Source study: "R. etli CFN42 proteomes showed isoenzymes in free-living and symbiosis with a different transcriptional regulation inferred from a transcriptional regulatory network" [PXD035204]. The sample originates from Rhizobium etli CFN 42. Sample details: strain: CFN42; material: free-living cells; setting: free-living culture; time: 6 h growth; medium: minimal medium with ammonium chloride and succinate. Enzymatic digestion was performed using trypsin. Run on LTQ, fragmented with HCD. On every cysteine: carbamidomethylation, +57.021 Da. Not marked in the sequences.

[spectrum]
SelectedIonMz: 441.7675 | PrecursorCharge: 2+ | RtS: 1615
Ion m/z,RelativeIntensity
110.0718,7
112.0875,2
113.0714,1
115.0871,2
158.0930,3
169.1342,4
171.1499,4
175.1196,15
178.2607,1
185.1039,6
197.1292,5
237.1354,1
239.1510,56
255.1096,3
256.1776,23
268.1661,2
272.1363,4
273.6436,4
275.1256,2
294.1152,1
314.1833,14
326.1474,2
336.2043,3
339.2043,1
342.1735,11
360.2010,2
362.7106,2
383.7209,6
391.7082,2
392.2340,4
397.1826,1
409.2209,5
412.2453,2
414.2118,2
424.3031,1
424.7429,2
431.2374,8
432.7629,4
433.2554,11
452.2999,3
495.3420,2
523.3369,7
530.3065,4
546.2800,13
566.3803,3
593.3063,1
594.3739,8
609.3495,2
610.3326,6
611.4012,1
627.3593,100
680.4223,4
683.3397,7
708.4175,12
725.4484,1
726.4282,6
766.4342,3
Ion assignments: y(1) +R (175.1196), y(3) +AN (360.2010), y(4) +A (431.2374), y(5) +V (530.3065), y(6) +P (627.3593), y(6)++ (314.1833), y(7)++ +R (392.2340), b(2) +VR (256.1776), b(4) +PV (452.2999), b(5) +A (523.3369), b(6) +A (594.3739), b(7) +N (708.4175), y(1)-NH3 (158.0930), y(2)-NH3 (272.1363), y(4)-NH3 (414.2118), y(6)-NH3 (610.3326), y(7)-NH3 (766.4342), y(7)-NH3++ (383.7209), b(2)-NH3 (239.1510), b(3)-NH3 (336.2043), a(4) (424.3031), a(5) (495.3420), a(6) (566.3803), a(7) (680.4223), precursor-H2O++ (432.7629), precursor-NH3++ (433.2554), PV-CO internal (169.1342), PV internal (197.1292), PVA internal (268.1661), PVAA internal (339.2043), immonium R-NH3 (112.0875)
Suggested sequence: VRPVAANR, probability 0.99
Modified residues: none; Calculated mass: 881.5195 Da; Mass error: +1.0 ppm; Matched intensity: 78%; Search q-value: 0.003; Source protein: Outer membrane protein, OmpA family (RHE_CH02417, Q2K7J1); Organism: Rhizobium etli; Specificity: one end was not made by the enzyme; Order not shown by the fragments: none